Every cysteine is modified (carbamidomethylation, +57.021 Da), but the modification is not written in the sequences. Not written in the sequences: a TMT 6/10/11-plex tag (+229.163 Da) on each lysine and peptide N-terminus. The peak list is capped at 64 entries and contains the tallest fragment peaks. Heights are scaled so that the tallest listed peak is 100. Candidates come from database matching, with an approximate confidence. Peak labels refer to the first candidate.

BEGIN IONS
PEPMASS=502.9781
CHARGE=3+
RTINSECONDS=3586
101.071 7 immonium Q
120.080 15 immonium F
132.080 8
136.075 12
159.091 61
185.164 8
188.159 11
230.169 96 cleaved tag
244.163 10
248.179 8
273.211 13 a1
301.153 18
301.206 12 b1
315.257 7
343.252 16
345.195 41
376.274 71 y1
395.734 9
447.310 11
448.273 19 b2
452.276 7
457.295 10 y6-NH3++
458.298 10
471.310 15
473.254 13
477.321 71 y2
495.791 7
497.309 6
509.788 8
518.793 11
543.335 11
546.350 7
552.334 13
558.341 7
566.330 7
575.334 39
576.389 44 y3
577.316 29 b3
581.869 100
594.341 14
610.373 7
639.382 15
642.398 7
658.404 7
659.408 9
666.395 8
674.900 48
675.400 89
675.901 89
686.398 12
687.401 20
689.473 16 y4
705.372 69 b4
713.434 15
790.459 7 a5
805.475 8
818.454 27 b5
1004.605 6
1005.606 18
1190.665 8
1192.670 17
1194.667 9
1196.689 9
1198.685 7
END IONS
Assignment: AFEQLLVTK
Estimated probability: 0.99
Modified residues: only the fixed ones | Chemical formula: C65[13C]8H121N13[15N]2O18 | Monoisotopic mass: 1505.9223 Da | Mass error: -6.5 ppm | Explained intensity: 36% | Backbone bonds with an ion: 8 of 8 | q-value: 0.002 | Protein: snRNA-activating protein complex subunit 4 (Snapc4, Q8BP86) | Taxon: Mus musculus | Order taken from the database: none

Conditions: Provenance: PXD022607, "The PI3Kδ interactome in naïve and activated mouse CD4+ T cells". Material from Mus musculus was analysed. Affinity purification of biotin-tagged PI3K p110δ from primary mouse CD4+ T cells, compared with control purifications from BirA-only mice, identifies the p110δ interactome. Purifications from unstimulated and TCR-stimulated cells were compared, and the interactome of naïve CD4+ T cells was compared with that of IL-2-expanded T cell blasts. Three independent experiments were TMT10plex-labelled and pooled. Experimental condition: material: CD4+ T cell blasts; extract: streptavidin affinity purification; mixed: p110δ-AviTag vs control pull-down, unstimulated vs TCR-stimulated. Digested with trypsin. Instrument and fragmentation method: Q Exactive Plus, HCD.